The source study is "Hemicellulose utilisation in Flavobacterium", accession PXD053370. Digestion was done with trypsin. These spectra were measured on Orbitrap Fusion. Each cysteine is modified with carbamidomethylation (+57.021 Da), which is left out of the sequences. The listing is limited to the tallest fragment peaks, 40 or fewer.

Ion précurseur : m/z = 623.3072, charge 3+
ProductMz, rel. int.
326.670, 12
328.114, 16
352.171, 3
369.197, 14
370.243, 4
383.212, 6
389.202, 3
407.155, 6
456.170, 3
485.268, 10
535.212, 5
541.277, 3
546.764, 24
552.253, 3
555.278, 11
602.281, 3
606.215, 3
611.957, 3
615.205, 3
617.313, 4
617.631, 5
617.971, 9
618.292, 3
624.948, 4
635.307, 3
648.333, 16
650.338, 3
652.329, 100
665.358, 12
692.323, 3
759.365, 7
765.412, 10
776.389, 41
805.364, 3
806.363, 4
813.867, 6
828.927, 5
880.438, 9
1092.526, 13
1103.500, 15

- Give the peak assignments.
  369.197: y3+ +HGR | 555.278: y4+ +W | 652.329: y5+ +P | 326.670: y5++ | 765.412: y6+ +L | 383.212: y6++ | 880.438: y7+ +D | 1092.526: y9+ +PD | 546.764: y9++ | 692.323: y11++ +YQ | 813.867: y13++ +QD | 370.243: b3+ +KIQ | 485.268: b4+ +D | 648.333: b5+ +Y | 776.389: b6+ +Q | 1103.500: b9+ +PDD | 552.253: b9++ | 352.171: y3-NH3+ | 635.307: y5-NH3+ | 602.281: y10-NH3++ | 759.365: b6-NH3+ | 617.631: parent-NH3+++ | 328.114: internal PDD | 407.155: internal QDY | 456.170: internal QPDD | 535.212: internal QDYQ | 617.971: parent-NH3+++ isotope

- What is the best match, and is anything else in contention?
  KIQDYQPDDLPWHGR
Certainty: confident, 99%

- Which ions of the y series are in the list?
  y3, y4, y5, y6, y7, y9, y11 and y13.